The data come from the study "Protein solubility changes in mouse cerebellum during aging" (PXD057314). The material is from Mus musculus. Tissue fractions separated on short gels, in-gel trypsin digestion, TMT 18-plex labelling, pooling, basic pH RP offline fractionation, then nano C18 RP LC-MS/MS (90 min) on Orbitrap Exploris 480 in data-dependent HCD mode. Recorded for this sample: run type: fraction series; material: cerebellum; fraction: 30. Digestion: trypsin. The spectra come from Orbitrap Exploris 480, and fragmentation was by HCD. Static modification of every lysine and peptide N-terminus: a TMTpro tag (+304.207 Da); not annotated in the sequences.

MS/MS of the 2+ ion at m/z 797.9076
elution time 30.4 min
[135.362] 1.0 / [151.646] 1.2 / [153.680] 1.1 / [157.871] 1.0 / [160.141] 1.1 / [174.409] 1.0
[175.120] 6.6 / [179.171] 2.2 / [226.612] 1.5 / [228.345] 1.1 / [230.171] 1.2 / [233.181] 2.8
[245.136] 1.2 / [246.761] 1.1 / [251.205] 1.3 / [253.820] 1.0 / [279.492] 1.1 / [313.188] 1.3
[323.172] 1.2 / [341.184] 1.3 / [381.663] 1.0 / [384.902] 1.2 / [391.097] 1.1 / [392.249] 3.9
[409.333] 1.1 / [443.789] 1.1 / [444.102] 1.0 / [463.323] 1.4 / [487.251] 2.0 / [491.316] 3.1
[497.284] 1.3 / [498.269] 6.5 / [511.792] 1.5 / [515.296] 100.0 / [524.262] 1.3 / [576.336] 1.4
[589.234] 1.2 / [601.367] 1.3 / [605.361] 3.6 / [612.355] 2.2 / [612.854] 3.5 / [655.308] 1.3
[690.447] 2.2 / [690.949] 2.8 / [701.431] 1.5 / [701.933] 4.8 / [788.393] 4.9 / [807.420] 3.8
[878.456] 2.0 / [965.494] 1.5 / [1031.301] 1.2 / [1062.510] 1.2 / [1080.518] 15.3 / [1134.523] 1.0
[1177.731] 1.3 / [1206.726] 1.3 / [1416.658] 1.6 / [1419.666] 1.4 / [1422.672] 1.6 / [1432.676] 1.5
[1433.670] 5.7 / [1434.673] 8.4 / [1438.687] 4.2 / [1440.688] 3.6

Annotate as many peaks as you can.
175.120 y1, 515.296 y5, 788.393 y8, 392.249 b1, 491.316 b2, 605.361 b3, 807.420 b5, 878.456 b6, 965.494 b7, 1080.518 b8, 497.284 y5-H2O, 498.269 y5-NH3, 1062.510 b8-H2O, 463.323 a2, 341.184 int PGSV

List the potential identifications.
SVNSDASDPGSVR
ID confidence: high

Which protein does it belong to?
Zinc finger protein 280D (Znf280d, Q68FE8), residues 901 to 913 (not unique: other genes encoding it, 1).

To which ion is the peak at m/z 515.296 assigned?
m/z: 515.296 | Ion: y5 | Description: the last 5 residues (PGSVR), charge 1+